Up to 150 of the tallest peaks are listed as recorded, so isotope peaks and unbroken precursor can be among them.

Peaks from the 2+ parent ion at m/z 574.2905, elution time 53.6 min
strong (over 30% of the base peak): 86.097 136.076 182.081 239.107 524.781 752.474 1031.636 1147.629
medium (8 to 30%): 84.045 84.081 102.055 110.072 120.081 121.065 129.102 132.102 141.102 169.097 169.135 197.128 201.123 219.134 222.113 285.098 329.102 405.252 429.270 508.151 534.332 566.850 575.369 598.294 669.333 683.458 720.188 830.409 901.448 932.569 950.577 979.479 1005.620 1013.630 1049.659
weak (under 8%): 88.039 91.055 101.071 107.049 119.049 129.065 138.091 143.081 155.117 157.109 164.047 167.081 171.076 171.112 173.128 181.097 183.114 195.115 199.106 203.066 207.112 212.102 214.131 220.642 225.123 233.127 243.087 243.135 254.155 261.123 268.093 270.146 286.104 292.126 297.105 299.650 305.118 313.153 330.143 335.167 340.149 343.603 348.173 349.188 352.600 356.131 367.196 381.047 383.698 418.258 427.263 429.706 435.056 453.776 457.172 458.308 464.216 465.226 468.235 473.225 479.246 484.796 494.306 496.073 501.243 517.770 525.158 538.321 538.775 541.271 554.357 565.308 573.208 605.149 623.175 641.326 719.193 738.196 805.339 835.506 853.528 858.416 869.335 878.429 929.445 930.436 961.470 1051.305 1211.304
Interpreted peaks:
  132.10 y1 +L
  219.13 y2 +S
  479.25 y4 +PY
  878.43 y7 +DRQ
  979.48 y8 +T
  538.78 y9++ +P
  169.10 b2 +AP
  270.15 b3 +T
  541.27 b5 +DR
  669.33 b6 +Q
  335.17 b6++
  383.70 b7++ +P
  929.45 b8 +Y
  465.23 b8++
  201.12 y2-H2O
  961.47 y8-H2O
  141.10 a2
  901.45 a8
  501.24 int. TDRQ
  598.29 int. PTDRQ
  84.05 Imm-Q-NH3
  86.10 Imm-L/I
  88.04 Imm-D
  101.07 Imm-Q
  136.08 Imm-Y
Peptide call: APTDRQPYSL (0.99)
Monoisotopic mass: 1146.5669 Da
Precursor mass error: -0.4 ppm
Cleavages seen: 8 of 9
Protein: Pro-interleukin-16 (IL16, Q14005)
Protein's organism: Homo sapiens
Neutral mass: 1146.566 Da
Residues whose order the peaks leave open: D4-R5

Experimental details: organism=Homo sapiens. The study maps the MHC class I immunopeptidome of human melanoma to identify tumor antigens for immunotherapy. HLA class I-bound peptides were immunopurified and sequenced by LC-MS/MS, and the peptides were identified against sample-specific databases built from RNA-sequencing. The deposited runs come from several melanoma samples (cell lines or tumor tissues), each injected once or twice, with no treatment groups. Conditions of this sample: extract: MHC class I immunoprecipitated peptides. The samples were not digested with a protease. The measurements were made on orbitrap.